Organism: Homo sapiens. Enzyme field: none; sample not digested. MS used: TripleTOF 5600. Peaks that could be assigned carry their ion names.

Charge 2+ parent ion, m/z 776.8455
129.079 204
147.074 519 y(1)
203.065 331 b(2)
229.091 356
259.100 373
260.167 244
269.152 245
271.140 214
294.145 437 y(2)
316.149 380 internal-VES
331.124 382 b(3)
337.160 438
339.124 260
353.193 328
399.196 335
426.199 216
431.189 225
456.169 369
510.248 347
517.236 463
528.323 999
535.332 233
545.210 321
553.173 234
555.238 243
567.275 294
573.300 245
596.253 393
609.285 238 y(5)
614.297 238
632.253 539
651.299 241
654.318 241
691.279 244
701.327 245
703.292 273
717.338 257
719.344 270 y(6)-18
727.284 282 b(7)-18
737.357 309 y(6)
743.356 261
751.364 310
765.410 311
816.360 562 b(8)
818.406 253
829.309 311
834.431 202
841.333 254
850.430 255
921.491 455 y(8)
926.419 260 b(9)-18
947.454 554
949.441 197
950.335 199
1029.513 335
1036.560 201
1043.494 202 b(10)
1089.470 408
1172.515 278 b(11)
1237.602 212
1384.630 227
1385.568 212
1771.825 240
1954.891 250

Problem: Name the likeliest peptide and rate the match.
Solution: DSQDADLAQVESFQ, 0.99

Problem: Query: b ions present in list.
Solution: b2, b3, b8, b10 and b11.

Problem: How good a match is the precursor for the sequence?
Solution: Theory gives m/z 776.8417; the error is then +4.9 ppm.

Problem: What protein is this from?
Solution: C-type lectin domain family 2 member D (CLEC2D, Q9UHP7), residues 104 to 117.